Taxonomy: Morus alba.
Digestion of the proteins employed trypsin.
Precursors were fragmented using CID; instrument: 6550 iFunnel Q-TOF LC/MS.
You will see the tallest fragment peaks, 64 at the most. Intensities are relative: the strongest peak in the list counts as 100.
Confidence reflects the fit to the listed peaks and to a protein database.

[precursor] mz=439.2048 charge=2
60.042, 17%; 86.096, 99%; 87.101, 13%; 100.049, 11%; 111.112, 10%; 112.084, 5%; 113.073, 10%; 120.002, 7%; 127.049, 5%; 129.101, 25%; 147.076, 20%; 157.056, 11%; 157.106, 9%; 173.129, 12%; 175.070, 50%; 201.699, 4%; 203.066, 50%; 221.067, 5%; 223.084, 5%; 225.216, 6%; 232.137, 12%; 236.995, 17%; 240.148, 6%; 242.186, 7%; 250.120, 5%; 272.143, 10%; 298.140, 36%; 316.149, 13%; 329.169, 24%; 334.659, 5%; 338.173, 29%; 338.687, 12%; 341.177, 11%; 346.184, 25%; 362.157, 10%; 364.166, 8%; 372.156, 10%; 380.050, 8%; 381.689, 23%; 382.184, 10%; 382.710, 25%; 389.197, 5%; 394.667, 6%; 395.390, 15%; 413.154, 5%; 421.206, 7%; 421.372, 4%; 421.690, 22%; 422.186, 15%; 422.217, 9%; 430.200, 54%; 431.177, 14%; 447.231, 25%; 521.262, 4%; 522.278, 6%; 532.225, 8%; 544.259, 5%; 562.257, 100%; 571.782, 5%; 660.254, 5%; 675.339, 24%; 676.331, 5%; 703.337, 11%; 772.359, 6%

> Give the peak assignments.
{"232.14": "y2 +GR", "346.18": "y3 +N", "447.23": "y4 +T", "562.26": "y5 +D", "675.34": "y6 +L", "338.17": "y6^2", "381.69": "y7^2 +S", "203.07": "b2 +DS", "316.15": "b3 +L", "431.18": "b4 +D", "532.23": "b5 +T", "329.17": "y6-18^2", "298.14": "b3-18", "175.07": "a2", "430.20": "parent-18^2", "86.10": "imm(L/I)"}

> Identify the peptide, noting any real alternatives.
DSLDTNGR (confident)

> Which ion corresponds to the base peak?
m/z 562.257 is due to y5, that is, the last 5 residues (DTNGR), charge 1+.

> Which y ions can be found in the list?
y2, y3, y4, y5, y6 and y7.